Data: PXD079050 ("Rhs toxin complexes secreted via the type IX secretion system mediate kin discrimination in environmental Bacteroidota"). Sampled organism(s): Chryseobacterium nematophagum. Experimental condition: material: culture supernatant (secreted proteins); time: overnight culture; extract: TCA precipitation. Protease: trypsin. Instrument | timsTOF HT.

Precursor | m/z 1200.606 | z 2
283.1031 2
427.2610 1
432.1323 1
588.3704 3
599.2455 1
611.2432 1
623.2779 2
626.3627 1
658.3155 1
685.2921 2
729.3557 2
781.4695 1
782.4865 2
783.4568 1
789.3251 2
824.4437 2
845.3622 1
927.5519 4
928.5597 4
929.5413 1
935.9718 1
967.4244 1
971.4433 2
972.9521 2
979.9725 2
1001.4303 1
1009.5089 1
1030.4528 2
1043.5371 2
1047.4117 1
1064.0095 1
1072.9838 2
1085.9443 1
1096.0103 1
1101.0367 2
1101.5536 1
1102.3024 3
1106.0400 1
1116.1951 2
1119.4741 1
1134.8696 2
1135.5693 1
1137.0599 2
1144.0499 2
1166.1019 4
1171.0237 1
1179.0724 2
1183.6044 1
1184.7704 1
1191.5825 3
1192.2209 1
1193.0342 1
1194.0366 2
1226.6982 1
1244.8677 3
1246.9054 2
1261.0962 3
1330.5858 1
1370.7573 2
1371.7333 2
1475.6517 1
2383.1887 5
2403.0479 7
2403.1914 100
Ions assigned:
588.37,y5
927.55,y8
1226.70,y11
1370.76,y13
935.97,y18++
1043.54,y21++
1144.05,y24++
658.32,b8
729.36,b9
1030.45,b12
1191.58,p-H2O++
928.56,y8 isotope
Likeliest peptide: ISGGGASQADADSGPTTPEIEALKK
How sure: 0.90
Modifications: none; Explained intensity: 13%; Bond coverage: 9 of 24; Source protein: Tetratricopeptide repeat protein (D1632_17585, A0A3M7L824); Position in protein: 395-419; Measured neutral mass: 2399.197 Da; Order not fixed by the main ion series: S2-G4, G5-S7, D10-D12, S13-G14, P15-T17, P18-I20, E21-K25